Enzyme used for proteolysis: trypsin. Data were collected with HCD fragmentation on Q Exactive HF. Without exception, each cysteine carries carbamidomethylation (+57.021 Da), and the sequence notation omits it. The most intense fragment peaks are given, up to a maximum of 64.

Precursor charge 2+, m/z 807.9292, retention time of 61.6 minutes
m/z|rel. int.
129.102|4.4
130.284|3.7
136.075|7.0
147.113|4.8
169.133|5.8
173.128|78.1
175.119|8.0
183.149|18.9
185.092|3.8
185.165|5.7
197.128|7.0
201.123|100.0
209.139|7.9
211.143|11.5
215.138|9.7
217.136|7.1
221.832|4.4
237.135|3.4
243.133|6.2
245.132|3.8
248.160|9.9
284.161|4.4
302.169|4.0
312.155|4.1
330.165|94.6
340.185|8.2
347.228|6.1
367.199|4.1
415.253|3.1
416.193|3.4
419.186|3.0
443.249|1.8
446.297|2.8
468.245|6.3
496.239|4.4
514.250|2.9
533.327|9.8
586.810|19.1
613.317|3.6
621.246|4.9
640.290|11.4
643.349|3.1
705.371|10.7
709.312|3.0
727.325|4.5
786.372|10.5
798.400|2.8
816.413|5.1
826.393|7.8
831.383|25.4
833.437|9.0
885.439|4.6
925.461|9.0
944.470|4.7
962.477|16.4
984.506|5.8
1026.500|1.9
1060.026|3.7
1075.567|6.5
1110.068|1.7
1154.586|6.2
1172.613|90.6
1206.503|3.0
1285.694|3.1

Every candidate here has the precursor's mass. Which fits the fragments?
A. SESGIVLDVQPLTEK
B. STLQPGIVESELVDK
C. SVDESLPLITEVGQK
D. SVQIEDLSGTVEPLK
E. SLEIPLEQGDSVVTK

It's E: SLEIPLEQGDSVVTK.

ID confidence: firm, 99%
Peaks accounted for:
ion	m/z
y1-H2O	129.102
y1	147.113
a2	173.128
int IP-CO	183.149
b2	201.123
int IP	211.143
int LE-CO	215.138
int LE	243.133
y2	248.160
a3	302.169
b3-H2O	312.155
b3	330.165
int EIP	340.185
y3	347.228
a4	415.253
b4	443.249
y4	446.297
int PLEQ	468.245
y5	533.327
y11++	586.810
int PLEQGD	640.290
y12++	643.349
y7	705.371
y8-NH3	816.413
y8	833.437
y9-H2O	944.470
y9	962.477
y10	1075.567
y11	1172.613
y12	1285.694